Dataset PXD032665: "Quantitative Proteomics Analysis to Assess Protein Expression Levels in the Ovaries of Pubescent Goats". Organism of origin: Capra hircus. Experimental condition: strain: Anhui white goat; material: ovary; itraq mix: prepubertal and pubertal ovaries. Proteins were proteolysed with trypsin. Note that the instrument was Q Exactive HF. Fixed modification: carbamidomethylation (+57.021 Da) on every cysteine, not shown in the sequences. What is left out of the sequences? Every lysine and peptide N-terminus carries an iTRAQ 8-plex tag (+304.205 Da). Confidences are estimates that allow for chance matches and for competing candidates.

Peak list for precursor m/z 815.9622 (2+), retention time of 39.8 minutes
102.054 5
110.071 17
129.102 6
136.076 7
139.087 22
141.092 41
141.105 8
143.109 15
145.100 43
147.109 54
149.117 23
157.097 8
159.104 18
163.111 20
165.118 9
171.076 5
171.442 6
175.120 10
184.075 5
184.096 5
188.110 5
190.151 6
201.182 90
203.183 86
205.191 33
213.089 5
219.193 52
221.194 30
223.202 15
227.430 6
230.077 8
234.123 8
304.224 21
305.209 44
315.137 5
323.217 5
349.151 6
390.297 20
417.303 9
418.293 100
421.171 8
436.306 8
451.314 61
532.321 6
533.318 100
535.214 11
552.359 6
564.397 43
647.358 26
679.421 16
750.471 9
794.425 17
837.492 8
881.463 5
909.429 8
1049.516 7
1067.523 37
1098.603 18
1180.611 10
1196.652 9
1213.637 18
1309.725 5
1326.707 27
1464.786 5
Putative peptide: IN[Deamidated]NFSADIK (prob. 0.99)
Theoretical neutral mass: 1629.9187 Da; Precursor error: -5.5 ppm; Bond coverage: 8 of 8; Protein match: Plastin-3 (PLS3, A0A452F6N4); Location: 289-297; Protein's organism: Capra hircus; Neutral mass: 1629.910 Da; Order taken from the database: none
Matched peaks: 305.209 cleaved tag, 390.297 a1, 418.293 b1, 421.171 internal FSAD, 451.314 y1, 533.318 b2, 564.397 y2, 647.358 b3, 679.421 y3, 750.471 y4, 794.425 b4, 837.492 y5, 881.463 b5, 1049.516 b7-H2O, 1067.523 b7, 1098.603 y7, 1180.611 b8, 1213.637 y8